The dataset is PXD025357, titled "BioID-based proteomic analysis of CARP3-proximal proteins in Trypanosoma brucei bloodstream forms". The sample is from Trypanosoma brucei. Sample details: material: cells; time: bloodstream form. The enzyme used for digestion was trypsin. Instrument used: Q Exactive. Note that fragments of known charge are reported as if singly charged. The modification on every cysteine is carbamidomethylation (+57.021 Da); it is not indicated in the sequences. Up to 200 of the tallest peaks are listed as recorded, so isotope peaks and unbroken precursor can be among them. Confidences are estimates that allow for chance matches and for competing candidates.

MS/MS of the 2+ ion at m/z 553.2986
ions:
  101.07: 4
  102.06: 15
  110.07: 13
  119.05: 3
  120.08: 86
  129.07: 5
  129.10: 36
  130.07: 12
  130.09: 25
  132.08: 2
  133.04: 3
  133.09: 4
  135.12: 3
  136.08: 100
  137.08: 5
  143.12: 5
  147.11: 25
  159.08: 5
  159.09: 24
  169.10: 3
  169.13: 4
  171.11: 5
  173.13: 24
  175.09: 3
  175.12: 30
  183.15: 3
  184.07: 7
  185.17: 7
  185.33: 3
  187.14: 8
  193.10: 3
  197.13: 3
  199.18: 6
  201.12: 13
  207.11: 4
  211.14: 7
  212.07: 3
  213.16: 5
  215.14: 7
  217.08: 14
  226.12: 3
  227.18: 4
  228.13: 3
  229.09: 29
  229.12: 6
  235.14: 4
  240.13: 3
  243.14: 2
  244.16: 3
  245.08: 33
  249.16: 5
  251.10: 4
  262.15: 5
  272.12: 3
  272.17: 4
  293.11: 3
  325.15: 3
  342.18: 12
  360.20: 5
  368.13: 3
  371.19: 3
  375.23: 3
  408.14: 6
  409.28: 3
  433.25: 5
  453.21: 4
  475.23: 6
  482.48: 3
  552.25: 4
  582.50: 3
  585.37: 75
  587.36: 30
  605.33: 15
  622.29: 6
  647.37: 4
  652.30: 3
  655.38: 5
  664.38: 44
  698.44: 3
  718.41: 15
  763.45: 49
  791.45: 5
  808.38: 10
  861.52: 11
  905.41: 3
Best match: DEYLPLISR
Conf.: 0.98
Molecular formula: C50H80N12O16
Calculated monoisotopic mass: 1104.5815 Da
Error: +1.0 ppm
Intensity explained: 30%
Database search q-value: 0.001
Source protein: Fe2OG dioxygenase domain-containing protein (Tb03.27F10.440, Q57WX8)
Residues: 153-161
Fragment assignments: immonium E = 102.06; immonium Y = 136.08; immonium Y iso1 = 137.08; y1 = 175.12; a2 = 217.08; b2 = 245.08; y2 = 262.15; y3 = 375.23; b3 = 408.14; y5 = 585.37; y7 = 861.52